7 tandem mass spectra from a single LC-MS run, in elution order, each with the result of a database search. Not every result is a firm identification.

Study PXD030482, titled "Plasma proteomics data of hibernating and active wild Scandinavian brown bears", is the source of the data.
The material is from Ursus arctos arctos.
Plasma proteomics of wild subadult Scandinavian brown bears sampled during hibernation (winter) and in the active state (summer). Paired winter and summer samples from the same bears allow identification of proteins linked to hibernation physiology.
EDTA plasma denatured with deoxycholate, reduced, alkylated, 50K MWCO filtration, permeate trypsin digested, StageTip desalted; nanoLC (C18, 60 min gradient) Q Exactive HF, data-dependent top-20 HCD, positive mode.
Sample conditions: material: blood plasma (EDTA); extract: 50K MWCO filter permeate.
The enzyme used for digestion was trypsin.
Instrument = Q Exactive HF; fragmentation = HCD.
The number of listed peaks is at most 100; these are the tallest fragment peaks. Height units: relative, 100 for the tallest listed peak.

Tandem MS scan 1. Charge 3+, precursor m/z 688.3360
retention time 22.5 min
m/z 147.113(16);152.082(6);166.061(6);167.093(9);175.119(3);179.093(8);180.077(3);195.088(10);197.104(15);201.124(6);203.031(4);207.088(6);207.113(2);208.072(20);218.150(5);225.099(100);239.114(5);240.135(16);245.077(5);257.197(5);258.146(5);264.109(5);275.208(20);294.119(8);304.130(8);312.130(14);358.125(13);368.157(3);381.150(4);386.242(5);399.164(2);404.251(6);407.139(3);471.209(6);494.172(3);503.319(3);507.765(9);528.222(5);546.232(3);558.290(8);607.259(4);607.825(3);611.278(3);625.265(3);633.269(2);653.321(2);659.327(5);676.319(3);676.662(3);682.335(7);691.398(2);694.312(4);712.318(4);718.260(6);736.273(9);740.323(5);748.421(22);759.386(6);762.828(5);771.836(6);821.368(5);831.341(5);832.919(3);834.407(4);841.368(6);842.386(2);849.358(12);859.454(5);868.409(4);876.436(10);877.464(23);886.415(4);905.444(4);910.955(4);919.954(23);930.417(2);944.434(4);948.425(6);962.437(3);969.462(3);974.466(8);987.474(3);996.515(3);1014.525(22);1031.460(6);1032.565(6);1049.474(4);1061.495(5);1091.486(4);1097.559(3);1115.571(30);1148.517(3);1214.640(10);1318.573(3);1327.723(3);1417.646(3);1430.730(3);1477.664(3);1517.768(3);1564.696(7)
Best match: SHSSFSCLVTHEGSTVEKK
How sure: 99%
Not ruled out: n/a
Calculated mass: 2061.9790 Da
Neutral mass: 2061.986 Da
Labelled peaks: {"147.113": "y1", "197.104": "a2", "201.124": "internal-VT", "207.088": "b2-H2O", "225.099": "b2", "239.114": "internal-TH", "240.135": "internal-EK-H2O", "257.197": "y2-H2O", "258.146": "internal-EK", "275.208": "y2", "294.119": "b3-H2O", "312.130": "b3", "368.157": "internal-THE", "381.150": "b4-H2O", "386.242": "y3-H2O", "399.164": "b4", "404.251": "y3", "503.319": "y4", "507.765": "y9++", "528.222": "b5-H2O", "546.232": "b5", "558.290": "y10++", "607.825": "y11++", "633.269": "b6", "659.327": "y18+++", "682.335": "prec-H2O+++", "691.398": "y6", "718.260": "b7-H2O", "736.273": "b7", "748.421": "y7", "759.386": "y14++", "771.836": "b15-H2O++", "821.368": "b16-H2O++", "831.341": "b8-H2O", "832.919": "y15++", "849.358": "b8", "859.454": "y8-H2O", "876.436": "y16++", "877.464": "y8", "910.955": "y17-H2O++", "919.954": "y17++", "930.417": "b9-H2O", "948.425": "b9", "996.515": "y9-H2O", "1014.525": "y9", "1031.460": "b10-H2O", "1049.474": "b10", "1097.559": "y10-H2O", "1115.571": "y10", "1214.640": "y11", "1327.723": "y12", "1430.730": "y13", "1517.768": "y14"}

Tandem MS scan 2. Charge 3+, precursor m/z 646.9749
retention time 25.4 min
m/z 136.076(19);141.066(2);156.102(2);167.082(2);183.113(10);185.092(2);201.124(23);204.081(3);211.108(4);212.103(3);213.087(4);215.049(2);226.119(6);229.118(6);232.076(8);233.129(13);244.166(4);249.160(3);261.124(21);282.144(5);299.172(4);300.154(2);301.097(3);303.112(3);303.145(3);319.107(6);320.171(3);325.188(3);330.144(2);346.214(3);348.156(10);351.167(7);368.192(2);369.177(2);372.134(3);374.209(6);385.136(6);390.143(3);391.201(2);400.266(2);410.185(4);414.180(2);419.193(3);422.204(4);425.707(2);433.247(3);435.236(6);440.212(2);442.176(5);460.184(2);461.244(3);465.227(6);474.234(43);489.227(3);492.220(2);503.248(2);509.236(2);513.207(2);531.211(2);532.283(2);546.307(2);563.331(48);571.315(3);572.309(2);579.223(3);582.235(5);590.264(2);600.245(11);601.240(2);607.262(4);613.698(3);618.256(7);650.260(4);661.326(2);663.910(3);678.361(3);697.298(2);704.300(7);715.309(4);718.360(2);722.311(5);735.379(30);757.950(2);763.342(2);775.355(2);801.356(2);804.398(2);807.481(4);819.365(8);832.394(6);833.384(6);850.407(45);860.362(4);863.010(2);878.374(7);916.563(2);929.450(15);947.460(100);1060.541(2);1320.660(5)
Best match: EVAC(+57.02)ASPYIPN(+0.98)GDYRPK isolated at M+1
How sure: 90%
Not ruled out: n/a
Calculated mass: 1936.8989 Da
Neutral mass: 1937.903 Da (M+1 peak)
Labelled peaks: {"136.076": "Imm-Y", "167.082": "internal-SP-H2O", "185.092": "internal-SP", "201.124": "a2", "204.081": "internal-AC(+57.02)-CO", "211.108": "b2-H2O", "213.087": "internal-PN(+0.98)", "229.118": "b2", "232.076": "internal-AC(+57.02)", "233.129": "internal-PY-CO", "244.166": "y2", "261.124": "internal-PY", "282.144": "b3-H2O", "300.154": "b3", "301.097": "internal-C(+57.02)AS-H2O", "303.112": "internal-AC(+57.02)A", "319.107": "internal-C(+57.02)AS", "320.171": "internal-YR", "330.144": "internal-SPY-H2O", "348.156": "internal-SPY", "368.192": "y6++", "374.209": "internal-PYI", "385.136": "internal-PN(+0.98)GD", "390.143": "internal-AC(+57.02)AS", "400.266": "y3", "419.193": "internal-ASPY", "425.707": "y7++", "442.176": "b4-H2O", "460.184": "b4", "465.227": "y8-H2O++", "474.234": "y8++", "492.220": "internal-GDYR", "546.307": "y4-NH3", "563.331": "y4", "590.264": "a6", "600.245": "b6-H2O", "618.256": "b6", "661.326": "y5-NH3", "678.361": "y5", "697.298": "b7-H2O", "704.300": "internal-PN(+0.98)GDYR", "715.309": "b7", "718.360": "y6-NH3", "735.379": "y6", "832.394": "y7-H2O", "833.384": "y7-NH3", "850.407": "y7", "860.362": "b8-H2O", "878.374": "b8", "929.450": "y8-H2O", "947.460": "y8", "1060.541": "y9", "1320.660": "y11"}

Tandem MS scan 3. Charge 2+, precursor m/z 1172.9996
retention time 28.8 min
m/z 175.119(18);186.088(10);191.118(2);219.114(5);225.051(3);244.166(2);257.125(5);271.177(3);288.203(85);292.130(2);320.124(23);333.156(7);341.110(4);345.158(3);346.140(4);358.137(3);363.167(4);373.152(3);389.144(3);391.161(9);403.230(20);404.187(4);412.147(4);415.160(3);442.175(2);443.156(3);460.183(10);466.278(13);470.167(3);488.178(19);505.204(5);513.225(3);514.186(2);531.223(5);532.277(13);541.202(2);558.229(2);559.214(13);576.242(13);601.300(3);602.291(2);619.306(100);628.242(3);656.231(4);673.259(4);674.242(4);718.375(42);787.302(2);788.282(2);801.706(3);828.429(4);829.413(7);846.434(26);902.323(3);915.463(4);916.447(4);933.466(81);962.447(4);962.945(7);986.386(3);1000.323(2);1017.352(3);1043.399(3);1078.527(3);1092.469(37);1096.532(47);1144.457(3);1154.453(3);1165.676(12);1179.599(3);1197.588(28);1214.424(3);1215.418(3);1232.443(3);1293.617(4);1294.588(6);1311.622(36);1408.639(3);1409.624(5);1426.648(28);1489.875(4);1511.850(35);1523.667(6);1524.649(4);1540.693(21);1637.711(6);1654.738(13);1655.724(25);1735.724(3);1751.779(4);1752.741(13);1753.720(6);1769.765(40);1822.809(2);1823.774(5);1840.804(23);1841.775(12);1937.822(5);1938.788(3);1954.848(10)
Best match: GDFANAN(+0.98)NNDNTYSQVSEDLR
How sure: 95%
Not ruled out: n/a
Calculated mass: 2343.9840 Da
Neutral mass: 2343.985 Da
Labelled peaks: {"175.119": "y1", "186.088": "internal-AN", "191.118": "internal-FA-CO", "219.114": "internal-FA", "257.125": "internal-ANA", "271.177": "y2-NH3", "288.203": "y2", "292.130": "a3", "320.124": "b3", "333.156": "internal-FAN", "363.167": "a4", "373.152": "b4-H2O", "391.161": "b4", "403.230": "y3", "415.160": "internal-NAN(+0.98)N", "488.178": "b5-NH3", "505.204": "b5", "532.277": "y4", "558.229": "b6-H2O", "559.214": "b6-NH3", "576.242": "b6", "601.300": "y5-H2O", "619.306": "y5", "673.259": "b7-H2O", "674.242": "b7-NH3", "718.375": "y6", "787.302": "b8-H2O", "788.282": "b8-NH3", "828.429": "y7-H2O", "829.413": "y7-NH3", "846.434": "y7", "902.323": "b9-NH3", "915.463": "y8-H2O", "916.447": "y8-NH3", "933.466": "y8", "1017.352": "b10-NH3", "1078.527": "y9-H2O", "1096.532": "y9", "1197.588": "y10", "1232.443": "b12-NH3", "1293.617": "y11-H2O", "1294.588": "y11-NH3", "1311.622": "y11", "1408.639": "y12-H2O", "1409.624": "y12-NH3", "1426.648": "y12", "1523.667": "y13-NH3", "1540.693": "y13", "1637.711": "y14-NH3", "1654.738": "y14", "1752.741": "y15-NH3", "1769.765": "y15", "1822.809": "y16-H2O", "1823.774": "y16-NH3", "1840.804": "y16", "1937.822": "y17-NH3", "1954.848": "y17"}

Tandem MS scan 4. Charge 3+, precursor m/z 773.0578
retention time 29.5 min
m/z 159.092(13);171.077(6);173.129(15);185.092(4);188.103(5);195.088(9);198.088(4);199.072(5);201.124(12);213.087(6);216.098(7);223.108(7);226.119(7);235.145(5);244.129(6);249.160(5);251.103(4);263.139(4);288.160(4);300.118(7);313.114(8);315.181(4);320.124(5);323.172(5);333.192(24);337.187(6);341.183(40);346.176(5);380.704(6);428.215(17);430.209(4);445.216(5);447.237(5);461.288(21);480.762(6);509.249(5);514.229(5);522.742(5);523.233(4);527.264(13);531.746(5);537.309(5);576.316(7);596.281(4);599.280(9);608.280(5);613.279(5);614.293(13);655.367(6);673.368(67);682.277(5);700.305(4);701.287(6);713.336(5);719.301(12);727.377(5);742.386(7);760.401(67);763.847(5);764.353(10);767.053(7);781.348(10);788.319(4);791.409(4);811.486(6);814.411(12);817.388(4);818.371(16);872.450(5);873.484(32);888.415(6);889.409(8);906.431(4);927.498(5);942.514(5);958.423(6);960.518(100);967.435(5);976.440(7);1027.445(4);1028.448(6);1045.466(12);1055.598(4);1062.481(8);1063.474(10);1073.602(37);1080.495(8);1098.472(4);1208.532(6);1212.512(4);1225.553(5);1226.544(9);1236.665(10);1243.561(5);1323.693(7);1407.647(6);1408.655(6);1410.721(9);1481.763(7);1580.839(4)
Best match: QSNN(+0.98)KYVASSYLSLSPDKWK isolated at M+1
How sure: 60%
Not ruled out: QSN(+0.98)NKYVASSYLSLSPDKWK isolated at M+1 (30%)
Source protein: Ig-like domain-containing protein (A0A452R4U8)
Neutral mass: 2316.152 Da (M+1 peak)
Labelled peaks (first sequence): {"159.092": "Imm-W", "173.129": "internal-LS-CO", "185.092": "internal-SP", "188.103": "a2", "198.088": "b2-H2O", "199.072": "b2-NH3", "201.124": "internal-LS", "213.087": "internal-PD", "216.098": "b2", "223.108": "internal-SY-CO", "235.145": "internal-YV-CO", "244.129": "internal-N(+0.98)K", "251.103": "internal-SY", "263.139": "internal-YV", "300.118": "internal-SPD", "313.114": "b3-NH3", "315.181": "y2-H2O", "333.192": "y2", "337.187": "y5++", "341.183": "internal-PDK", "380.704": "y6++", "428.215": "internal-SPDK", "430.209": "internal-DKW", "461.288": "y3", "480.762": "y8++", "527.264": "internal-PDKW", "531.746": "b10-H2O++", "537.309": "y9++", "576.316": "y4", "613.279": "b11-H2O++", "673.368": "y5", "713.336": "b13-H2O++", "719.301": "b6-NH3", "742.386": "y6-H2O", "760.401": "y6", "767.053": "prec-NH3+++", "817.388": "b7-H2O", "818.371": "b7-NH3", "872.450": "y15++", "873.484": "y7", "888.415": "b8-H2O", "889.409": "b8-NH3", "906.431": "b8", "927.498": "y16-H2O++", "942.514": "y8-H2O", "960.518": "y8", "976.440": "b9-NH3", "1055.598": "y9-H2O", "1062.481": "b10-H2O", "1063.474": "b10-NH3", "1073.602": "y9", "1080.495": "b10", "1225.553": "b11-H2O", "1226.544": "b11-NH3", "1236.665": "y10", "1243.561": "b11", "1323.693": "y11", "1410.721": "y12", "1481.763": "y13", "1580.839": "y14"}

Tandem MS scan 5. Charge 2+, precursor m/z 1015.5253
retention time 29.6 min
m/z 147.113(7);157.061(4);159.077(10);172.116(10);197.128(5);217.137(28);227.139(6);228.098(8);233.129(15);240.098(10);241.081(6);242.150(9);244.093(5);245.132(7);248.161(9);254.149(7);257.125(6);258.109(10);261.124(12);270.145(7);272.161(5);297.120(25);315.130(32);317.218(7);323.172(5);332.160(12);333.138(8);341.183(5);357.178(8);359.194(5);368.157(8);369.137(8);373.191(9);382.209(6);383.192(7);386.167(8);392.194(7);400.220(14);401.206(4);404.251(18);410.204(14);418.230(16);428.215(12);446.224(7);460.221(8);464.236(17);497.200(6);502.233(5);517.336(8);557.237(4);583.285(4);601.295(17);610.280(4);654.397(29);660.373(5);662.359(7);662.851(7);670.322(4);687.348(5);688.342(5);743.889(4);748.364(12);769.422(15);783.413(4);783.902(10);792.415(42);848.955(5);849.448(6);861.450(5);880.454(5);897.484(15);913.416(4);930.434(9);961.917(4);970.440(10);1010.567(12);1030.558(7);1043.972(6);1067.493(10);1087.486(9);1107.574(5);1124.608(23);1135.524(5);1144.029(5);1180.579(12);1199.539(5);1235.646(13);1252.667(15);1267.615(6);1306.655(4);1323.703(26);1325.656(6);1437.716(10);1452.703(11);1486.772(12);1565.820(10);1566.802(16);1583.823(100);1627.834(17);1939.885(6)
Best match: ASSSLPYAQNLQDHLSGLK isolated at M+1
How sure: 99%
Not ruled out: n/a
Calculated mass: 2028.0276 Da
Neutral mass: 2029.036 Da (M+1 peak)
Labelled peaks: {"147.113": "y1", "159.077": "b2", "228.098": "b3-H2O", "233.129": "internal-PY-CO", "242.150": "internal-LQ", "244.093": "internal-QD", "261.124": "internal-PY", "315.130": "b4-H2O", "317.218": "y3", "332.160": "internal-PYA", "333.138": "b4", "357.178": "internal-LQD", "404.251": "y4", "418.230": "a5", "428.215": "b5-H2O", "446.224": "b5", "460.221": "internal-PYAQ", "517.336": "y5", "654.397": "y6", "662.359": "y12++", "687.348": "internal-PYAQNL", "743.889": "y13++", "769.422": "y7", "783.413": "y14-H2O++", "783.902": "y14-NH3++", "792.415": "y14++", "848.955": "y15++", "880.454": "y8-NH3", "897.484": "y8", "1010.567": "y9", "1107.574": "y10-NH3", "1124.608": "y10", "1235.646": "y11-NH3", "1252.667": "y11", "1323.703": "y12", "1486.772": "y13", "1565.820": "y14-H2O", "1566.802": "y14-NH3", "1583.823": "y14"}

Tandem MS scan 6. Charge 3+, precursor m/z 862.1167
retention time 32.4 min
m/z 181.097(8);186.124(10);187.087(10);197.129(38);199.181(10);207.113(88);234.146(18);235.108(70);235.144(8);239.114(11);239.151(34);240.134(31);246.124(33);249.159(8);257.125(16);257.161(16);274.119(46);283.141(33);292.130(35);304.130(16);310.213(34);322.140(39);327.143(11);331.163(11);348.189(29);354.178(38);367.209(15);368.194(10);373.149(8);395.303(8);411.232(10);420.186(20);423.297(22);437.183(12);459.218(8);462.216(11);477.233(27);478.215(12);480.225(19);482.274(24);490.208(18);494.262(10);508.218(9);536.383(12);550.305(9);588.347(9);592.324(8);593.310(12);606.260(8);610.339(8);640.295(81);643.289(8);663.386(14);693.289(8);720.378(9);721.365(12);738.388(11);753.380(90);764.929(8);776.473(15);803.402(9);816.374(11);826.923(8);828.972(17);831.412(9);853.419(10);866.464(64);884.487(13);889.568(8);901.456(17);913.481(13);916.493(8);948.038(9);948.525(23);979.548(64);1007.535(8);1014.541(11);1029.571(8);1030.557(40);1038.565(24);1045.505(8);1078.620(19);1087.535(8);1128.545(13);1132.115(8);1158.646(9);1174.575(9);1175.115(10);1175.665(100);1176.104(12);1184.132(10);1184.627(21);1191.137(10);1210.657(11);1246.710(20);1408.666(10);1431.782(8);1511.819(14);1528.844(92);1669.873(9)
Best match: YASWYQQKPGQAPVLIIYENSK isolated at M+1
How sure: 99%
Not ruled out: n/a
Calculated mass: 2582.3169 Da
Neutral mass: 2583.328 Da (M+1 peak)
Labelled peaks: {"197.129": "internal-PV", "207.113": "a2", "234.146": "y2", "235.108": "b2", "246.124": "internal-SW-CO", "257.125": "internal-QQ", "257.161": "internal-QK", "274.119": "internal-SW", "283.141": "internal-PGQ", "292.130": "internal-YQ", "304.130": "b3-H2O", "310.213": "internal-PVL", "322.140": "b3", "331.163": "y3-NH3", "348.189": "y3", "354.178": "internal-PGQA", "368.194": "y6-H2O++", "420.186": "internal-YQQ", "423.297": "internal-PVLI", "437.183": "internal-SWY", "459.218": "y4-H2O", "477.233": "y4", "480.225": "a4", "482.274": "internal-QQKP", "490.208": "b4-H2O", "508.218": "b4", "536.383": "internal-PVLII", "640.295": "y5", "753.380": "y6", "764.929": "y14++", "828.972": "y15++", "866.464": "y7", "884.487": "y16-NH3++", "948.525": "y17-NH3++", "979.548": "y8", "1038.565": "y18++", "1078.620": "y9", "1158.646": "y10-NH3", "1175.115": "y20++", "1175.665": "y10", "1246.710": "y11", "1408.666": "b12", "1431.782": "y13", "1511.819": "y14-NH3", "1528.844": "y14"}

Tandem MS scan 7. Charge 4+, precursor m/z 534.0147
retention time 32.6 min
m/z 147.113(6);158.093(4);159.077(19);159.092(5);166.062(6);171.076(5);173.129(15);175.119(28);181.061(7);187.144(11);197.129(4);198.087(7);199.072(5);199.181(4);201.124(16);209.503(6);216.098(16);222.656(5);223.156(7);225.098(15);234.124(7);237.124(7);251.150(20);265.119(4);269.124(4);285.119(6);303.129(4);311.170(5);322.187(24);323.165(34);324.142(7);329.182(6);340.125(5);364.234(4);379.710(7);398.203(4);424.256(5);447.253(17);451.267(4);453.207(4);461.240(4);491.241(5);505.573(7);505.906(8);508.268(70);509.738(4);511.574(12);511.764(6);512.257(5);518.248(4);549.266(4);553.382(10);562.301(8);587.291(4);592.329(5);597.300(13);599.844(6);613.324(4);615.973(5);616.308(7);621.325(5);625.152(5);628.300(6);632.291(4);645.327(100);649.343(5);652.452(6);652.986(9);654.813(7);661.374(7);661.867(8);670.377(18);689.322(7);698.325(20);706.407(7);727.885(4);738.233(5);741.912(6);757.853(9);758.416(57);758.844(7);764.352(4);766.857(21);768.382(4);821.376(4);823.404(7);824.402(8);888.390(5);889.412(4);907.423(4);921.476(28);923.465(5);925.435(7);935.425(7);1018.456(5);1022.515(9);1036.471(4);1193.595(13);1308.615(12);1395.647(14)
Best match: ASQSLLHSN(+0.98)GNTYLHWFR isolated at M+1
How sure: 90%
Not ruled out: n/a
Calculated mass: 2131.0235 Da
Source protein: Ig-like domain-containing protein (A0A452TS39)
Neutral mass: 2132.030 Da (M+1 peak)
Labelled peaks: {"158.093": "y1-NH3", "159.077": "b2", "159.092": "Imm-W", "173.129": "internal-SL-CO", "175.119": "y1", "198.087": "internal-SQ-H2O", "201.124": "internal-SL", "216.098": "internal-SQ", "223.156": "internal-LH-CO", "225.098": "internal-HS", "237.124": "internal-TY-CO", "251.150": "internal-LH", "265.119": "internal-TY", "269.124": "b3-H2O", "285.119": "internal-SQS-H2O", "303.129": "internal-SQS", "311.170": "internal-QSL-H2O", "322.187": "y2", "323.165": "y4++", "329.182": "internal-QSL", "340.125": "internal-HSN(+0.98)", "364.234": "internal-LLH", "379.710": "y5++", "451.267": "internal-SLLH", "453.207": "internal-LHSN(+0.98)", "461.240": "y6++", "491.241": "y3-NH3", "508.268": "y3", "511.574": "y12+++", "511.764": "y7++", "549.266": "y13+++", "597.300": "y9++", "615.973": "y15+++", "616.308": "y15+++ isotope", "628.300": "y4-NH3", "645.327": "y4", "654.813": "y10++", "689.322": "y11-H2O++", "698.325": "y11++", "757.853": "y12-H2O++", "758.416": "y5", "766.857": "y12++", "823.404": "y13++", "921.476": "y6", "923.465": "y15++", "1022.515": "y7", "1193.595": "y9", "1308.615": "y10", "1395.647": "y11"}